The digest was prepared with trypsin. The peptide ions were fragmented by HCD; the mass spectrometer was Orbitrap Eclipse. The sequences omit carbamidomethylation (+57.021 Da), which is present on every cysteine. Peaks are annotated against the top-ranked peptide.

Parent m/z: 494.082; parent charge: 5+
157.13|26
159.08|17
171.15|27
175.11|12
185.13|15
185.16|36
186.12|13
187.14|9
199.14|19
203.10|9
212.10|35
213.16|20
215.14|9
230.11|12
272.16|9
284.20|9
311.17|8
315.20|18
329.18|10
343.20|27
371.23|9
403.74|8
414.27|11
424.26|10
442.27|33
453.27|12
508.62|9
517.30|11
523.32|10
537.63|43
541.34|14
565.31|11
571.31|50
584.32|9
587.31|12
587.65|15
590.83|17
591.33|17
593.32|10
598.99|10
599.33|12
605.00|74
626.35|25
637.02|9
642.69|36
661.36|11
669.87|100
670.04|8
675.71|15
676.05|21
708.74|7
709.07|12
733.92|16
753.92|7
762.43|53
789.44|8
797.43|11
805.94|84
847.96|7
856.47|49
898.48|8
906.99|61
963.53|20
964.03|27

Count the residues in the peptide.
Peptide length = 23 residues.

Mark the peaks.
m/z 591.33: y4+
m/z 403.74: y6++ +SK
m/z 453.27: y7++ +V
m/z 517.30: y8++ +Q
m/z 590.83: y9++ +F
m/z 626.35: y10++ +A
m/z 669.87: y11++ +S
m/z 733.92: y12++ +K
m/z 762.43: y13++ +G
m/z 508.62: y13+++
m/z 805.94: y14++ +S
m/z 537.63: y14+++
m/z 856.47: y15++ +T
m/z 571.31: y15+++
m/z 906.99: y16++ +T
m/z 605.00: y16+++
m/z 963.53: y17++ +I
m/z 642.69: y17+++
m/z 675.71: y18+++ +V
m/z 708.74: y19+++ +V
m/z 159.08: b2+ +AS
m/z 230.11: b3+ +A
m/z 343.20: b4+ +I
m/z 442.27: b5+ +V
m/z 541.34: b6+ +V
m/z 789.44: y6-NH3+
m/z 661.36: y11-NH3++
m/z 753.92: y13-NH3++
m/z 797.43: y14-NH3++
m/z 847.96: y15-NH3++
m/z 898.48: y16-NH3++
m/z 212.10: b3-H2O+
m/z 424.26: b5-H2O+
m/z 523.32: b6-H2O+
m/z 315.20: a4+
m/z 414.27: a5+
m/z 157.13: AI-CO internal
m/z 171.15: VV-CO internal
m/z 175.11: TT-CO internal
m/z 185.13: AI internal
m/z 185.16: IV-CO internal
m/z 186.12: GK internal
m/z 187.14: IT-CO internal
m/z 199.14: VV internal
m/z 203.10: TT internal
m/z 213.16: IV internal
m/z 215.14: IT internal
m/z 272.16: SAI internal
m/z 284.20: AIV internal
m/z 371.23: SAIV internal
m/z 676.05: y18+++ iso1
m/z 709.07: y19+++ iso1
m/z 964.03: y17++ iso1

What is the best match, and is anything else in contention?
ASAIVVITTSGKSAFQVSKYRPR [99%]

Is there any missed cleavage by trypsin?
2, located after K12 and K19.

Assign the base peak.
Ion y11++ is the peak at m/z 669.87: the last 11 residues (SAFQVSKYRPR), charge 2+.

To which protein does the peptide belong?
Pyruvate kinase (Pyk, O62619), residues 427 to 449.

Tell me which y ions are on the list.
y4, y6, y7, y8, y9, y10, y11, y12, y13, y14, y15, y16, y17, y18 and y19.